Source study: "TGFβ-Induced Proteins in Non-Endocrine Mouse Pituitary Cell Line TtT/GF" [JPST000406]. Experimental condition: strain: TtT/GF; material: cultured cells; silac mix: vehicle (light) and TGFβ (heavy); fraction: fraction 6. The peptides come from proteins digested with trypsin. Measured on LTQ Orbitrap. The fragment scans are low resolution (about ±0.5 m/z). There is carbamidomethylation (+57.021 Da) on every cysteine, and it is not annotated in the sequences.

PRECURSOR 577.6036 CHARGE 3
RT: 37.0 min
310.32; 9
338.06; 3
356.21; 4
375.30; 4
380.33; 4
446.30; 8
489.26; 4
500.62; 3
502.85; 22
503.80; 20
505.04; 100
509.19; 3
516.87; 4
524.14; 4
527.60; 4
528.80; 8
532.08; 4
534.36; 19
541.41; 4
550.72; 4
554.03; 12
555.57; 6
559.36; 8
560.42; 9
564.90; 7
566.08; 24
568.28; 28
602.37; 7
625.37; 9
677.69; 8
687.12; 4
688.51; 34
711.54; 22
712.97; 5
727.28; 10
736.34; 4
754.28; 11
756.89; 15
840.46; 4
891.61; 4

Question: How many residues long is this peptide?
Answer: It contains 14 residues.

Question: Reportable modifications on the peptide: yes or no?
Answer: Yes, the peptide is modified: a heavy SILAC label on R14.

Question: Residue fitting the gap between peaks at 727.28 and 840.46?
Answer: Measured gap 113.18 versus residue mass 113.08: a match to leucine or isoleucine (L/I).

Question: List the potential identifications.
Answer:
- FAHGNAELHEWEER[+6.0201] 99%

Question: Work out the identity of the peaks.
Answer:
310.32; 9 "y(2)"
338.06; 3 "n/a"
356.21; 4 "b(3)"
375.30; 4 "n/a"
380.33; 4 "n/a"
446.30; 8 "y(6)++"
489.26; 4 "b(9)++"
500.62; 3 "n/a"
502.85; 22 "y(7)++"
503.80; 20 "n/a"
505.04; 100 "y(12)+++"
509.19; 3 "b(5)-H2O"
516.87; 4 "n/a"
524.14; 4 "n/a"
527.60; 4 "n/a"
528.80; 8 "y(13)+++"
532.08; 4 "n/a"
534.36; 19 "n/a"
541.41; 4 "n/a"
550.72; 4 "n/a"
554.03; 12 "b(10)++"
555.57; 6 "n/a"
559.36; 8 "n/a"
560.42; 9 "n/a"
564.90; 7 "n/a"
566.08; 24 "n/a"
568.28; 28 "n/a"
602.37; 7 "n/a"
625.37; 9 "y(4)"
677.69; 8 "n/a"
687.12; 4 "n/a"
688.51; 34 "y(11)++"
711.54; 22 "b(12)++"
712.97; 5 "n/a"
727.28; 10 "b(7)"
736.34; 4 "y(5)-H2O"
754.28; 11 "y(5)"
756.89; 15 "y(12)++"
840.46; 4 "b(8)"
891.61; 4 "y(6)"